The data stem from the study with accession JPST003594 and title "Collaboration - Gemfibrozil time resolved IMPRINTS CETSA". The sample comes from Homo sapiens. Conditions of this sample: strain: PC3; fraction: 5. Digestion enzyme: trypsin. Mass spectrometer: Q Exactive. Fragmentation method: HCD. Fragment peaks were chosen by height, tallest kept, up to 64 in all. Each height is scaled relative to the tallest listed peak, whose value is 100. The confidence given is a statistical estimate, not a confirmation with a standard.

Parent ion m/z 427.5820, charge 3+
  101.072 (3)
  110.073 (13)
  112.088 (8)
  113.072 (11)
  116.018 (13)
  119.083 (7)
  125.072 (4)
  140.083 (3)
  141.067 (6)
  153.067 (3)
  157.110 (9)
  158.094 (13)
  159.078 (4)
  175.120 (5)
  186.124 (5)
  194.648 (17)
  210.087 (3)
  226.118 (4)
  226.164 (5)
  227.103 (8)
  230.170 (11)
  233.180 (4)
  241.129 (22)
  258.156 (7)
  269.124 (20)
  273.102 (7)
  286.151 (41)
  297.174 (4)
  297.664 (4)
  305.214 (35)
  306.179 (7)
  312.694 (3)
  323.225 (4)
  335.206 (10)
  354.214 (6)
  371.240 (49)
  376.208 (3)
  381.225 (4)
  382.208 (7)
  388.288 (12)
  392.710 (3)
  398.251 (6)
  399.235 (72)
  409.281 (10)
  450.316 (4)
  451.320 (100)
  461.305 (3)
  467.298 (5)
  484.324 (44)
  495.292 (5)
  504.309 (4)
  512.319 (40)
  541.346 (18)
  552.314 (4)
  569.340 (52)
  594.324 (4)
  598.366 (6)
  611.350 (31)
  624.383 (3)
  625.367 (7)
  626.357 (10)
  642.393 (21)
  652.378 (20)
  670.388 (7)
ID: REILGTC(+57.02)K(+304.21)
Match confidence: 0.99
Molecular formula: C48[13C]7H98N14[15N]2O16S; Precursor error: -0.1 ppm; Bond coverage: 6 of 7; Protein match: Vinculin (VCL, P18206); Protein positions: 319-326; Species: Homo sapiens; Measured neutral mass: 1279.724 Da; Residues the ladder does not order: R1-E2
Annotation: 112.088 R-NH3 immonium; 141.067 internal-GT-H2O; 159.078 internal-GT; 226.164 y1^2; 258.156 a2; 269.124 b2-NH3; 286.151 b2; 297.664 y2-NH3^2; 305.214 whole tag; 306.179 y2^2; 371.240 a3; 376.208 y4-H2O^2; 381.225 b3-H2O; 382.208 b3-NH3; 399.235 b3; 451.320 y1; 484.324 a4; 495.292 b4-NH3; 512.319 b4; 541.346 a5; 552.314 b5-NH3; 569.340 b5; 594.324 y2-NH3; 611.350 y2; 642.393 a6; 652.378 b6-H2O; 670.388 b6